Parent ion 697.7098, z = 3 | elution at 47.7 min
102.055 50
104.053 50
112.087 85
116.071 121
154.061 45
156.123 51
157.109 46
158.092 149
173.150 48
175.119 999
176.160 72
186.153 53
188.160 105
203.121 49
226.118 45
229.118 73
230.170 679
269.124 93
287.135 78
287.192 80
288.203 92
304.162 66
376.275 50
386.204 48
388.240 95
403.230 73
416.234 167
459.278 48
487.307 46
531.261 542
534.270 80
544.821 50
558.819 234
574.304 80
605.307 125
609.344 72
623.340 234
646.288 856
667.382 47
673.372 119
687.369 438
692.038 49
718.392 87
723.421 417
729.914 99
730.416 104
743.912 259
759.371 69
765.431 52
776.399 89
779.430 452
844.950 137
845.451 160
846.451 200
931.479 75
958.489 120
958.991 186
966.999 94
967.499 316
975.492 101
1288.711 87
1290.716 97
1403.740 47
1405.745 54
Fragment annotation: 175.12 -> y1, 304.16 -> y2, 403.23 -> y3, 534.27 -> y4, 605.31 -> y5, 718.39 -> y6, 846.45 -> y7, 975.49 -> y8, 723.42 -> y10^2, 287.19 -> b1, 416.23 -> b2, 531.26 -> b3, 646.29 -> b4, 759.37 -> b5, 558.82 -> b6^2, 623.34 -> b7^2, 687.37 -> b8^2, 743.91 -> b9^2, 779.43 -> b10^2, 844.95 -> b11^2, 157.11 -> y1-H2O, 158.09 -> y1-NH3, 287.14 -> y2-NH3, 386.20 -> y3-NH3, 388.24 -> a2, 692.04 -> parent-NH3^3, 229.12 -> int DL, 487.31 -> int K[TMT6plex]E, 102.06 -> E immonium, 104.05 -> M immonium, 112.09 -> R-NH3 immonium, 230.17 -> tag ion, 845.45 -> b11^2 13C
Possible peptides:
1. [TMT6plex]-GQ[Deamidated]DDLK[TMT6plex]EQLAMVER, 99%
Calculated monoisotopic mass: 2090.1084 Da
Error: -0.4 ppm
Cleavages seen: 13 of 13
Organism: Mus musculus
Observed mass: 2090.108 Da
Stretches of unproven order: none

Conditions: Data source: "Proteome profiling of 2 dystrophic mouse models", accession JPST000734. The specimen is from Mus musculus. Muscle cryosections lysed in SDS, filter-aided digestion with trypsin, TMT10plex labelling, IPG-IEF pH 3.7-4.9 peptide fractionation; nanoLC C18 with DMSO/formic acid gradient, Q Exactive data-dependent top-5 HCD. Sample conditions: strain: C57BL/6 background; material: tibialis anterior muscle; health: mixed: healthy and Duchenne muscular dystrophy models; time: 16 weeks of age; multiplexed genotypes: wild type, mdx, mdx52 (3 mice each); fraction: IEF fraction 28. Proteins were cut into peptides with trypsin. How were the spectra acquired? On Q Exactive, using HCD.